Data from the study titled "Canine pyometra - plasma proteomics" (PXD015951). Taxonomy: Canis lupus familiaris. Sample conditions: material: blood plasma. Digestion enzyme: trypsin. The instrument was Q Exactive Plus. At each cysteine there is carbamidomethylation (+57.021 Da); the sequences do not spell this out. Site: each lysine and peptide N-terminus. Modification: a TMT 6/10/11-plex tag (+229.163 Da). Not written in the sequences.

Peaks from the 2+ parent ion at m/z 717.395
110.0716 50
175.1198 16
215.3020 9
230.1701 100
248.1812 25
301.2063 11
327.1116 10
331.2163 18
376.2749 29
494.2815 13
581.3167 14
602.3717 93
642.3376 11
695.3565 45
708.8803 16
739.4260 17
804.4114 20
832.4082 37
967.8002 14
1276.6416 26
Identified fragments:
110.0716  imm H
230.1701  intact tag
331.2163  b1
376.2749  y1
494.2815  b2
581.3167  b3
602.3717  y3
695.3565  b4
708.8803  precursor-NH3 2+
739.4260  y4
832.4082  b5
What it could be: {"TYSNHPEK": 0.99}
PTMs: only the fixed ones; Molecular formula: C58[13C]8H102N14[15N]2O19; Precursor neutral mass: 1432.775 Da; Order taken from the database: P6-E7